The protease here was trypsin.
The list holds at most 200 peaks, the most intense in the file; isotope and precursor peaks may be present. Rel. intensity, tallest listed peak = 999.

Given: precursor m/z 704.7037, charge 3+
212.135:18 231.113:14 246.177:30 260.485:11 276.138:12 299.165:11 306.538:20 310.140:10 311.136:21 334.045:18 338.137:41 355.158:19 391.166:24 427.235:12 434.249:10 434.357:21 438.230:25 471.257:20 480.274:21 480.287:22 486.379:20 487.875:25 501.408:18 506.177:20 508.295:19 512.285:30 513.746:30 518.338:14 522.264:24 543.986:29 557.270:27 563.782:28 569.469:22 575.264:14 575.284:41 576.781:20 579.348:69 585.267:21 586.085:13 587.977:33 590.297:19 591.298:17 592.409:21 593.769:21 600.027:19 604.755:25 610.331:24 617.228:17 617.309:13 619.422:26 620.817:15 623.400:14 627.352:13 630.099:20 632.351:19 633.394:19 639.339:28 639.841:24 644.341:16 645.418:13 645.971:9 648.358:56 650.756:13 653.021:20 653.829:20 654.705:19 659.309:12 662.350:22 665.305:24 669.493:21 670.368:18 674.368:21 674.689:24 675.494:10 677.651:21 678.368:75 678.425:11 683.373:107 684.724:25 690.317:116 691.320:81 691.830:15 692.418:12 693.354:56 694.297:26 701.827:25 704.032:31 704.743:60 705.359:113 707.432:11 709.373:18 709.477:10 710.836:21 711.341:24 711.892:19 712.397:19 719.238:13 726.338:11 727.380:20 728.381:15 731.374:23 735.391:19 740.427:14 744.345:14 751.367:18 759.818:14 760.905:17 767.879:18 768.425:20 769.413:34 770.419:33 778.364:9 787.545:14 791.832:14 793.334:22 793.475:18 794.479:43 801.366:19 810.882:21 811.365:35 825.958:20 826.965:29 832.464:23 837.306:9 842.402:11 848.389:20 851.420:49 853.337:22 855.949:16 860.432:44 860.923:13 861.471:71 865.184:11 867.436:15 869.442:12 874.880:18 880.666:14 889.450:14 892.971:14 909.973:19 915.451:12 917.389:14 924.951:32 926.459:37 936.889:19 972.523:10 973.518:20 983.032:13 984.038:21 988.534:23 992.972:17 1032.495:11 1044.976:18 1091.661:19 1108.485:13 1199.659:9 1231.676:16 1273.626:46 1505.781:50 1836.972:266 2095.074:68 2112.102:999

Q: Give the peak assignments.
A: y2 at 246.18; y4 at 480.29; y5 at 579.35; y7 at 793.48; y12²⁺ at 711.89; y13²⁺ at 769.41; y14²⁺ at 825.96; y15²⁺ at 861.47; y16 at 1836.97; y17²⁺ at 983.03; b2 at 276.14; b3 at 391.17; b5 at 575.28; b6 at 690.32; b8 at 915.45; b9²⁺ at 522.26; b12²⁺ at 710.84; b15²⁺ at 860.43; y11-NH3²⁺ at 639.34; y13-NH3²⁺ at 760.91; y16-H2O²⁺ at 909.97; b5-H2O at 557.27; b7-NH3 at 801.37; b9-NH3²⁺ at 513.75; b12-H2O²⁺ at 701.83; b15-H2O²⁺ at 851.42; b16-H2O²⁺ at 924.95; parent-CH4SO³⁺ at 683.37; parent at 2112.10; int. PQE at 355.16; y11-NH3²⁺ isotope at 639.84; b6 isotope at 691.32; b12²⁺ isotope at 711.34; y12²⁺ isotope at 712.40

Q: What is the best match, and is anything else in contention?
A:
#1 M[Oxidation]KDAIDKPQEFTIVSFVK [very strong, 99%]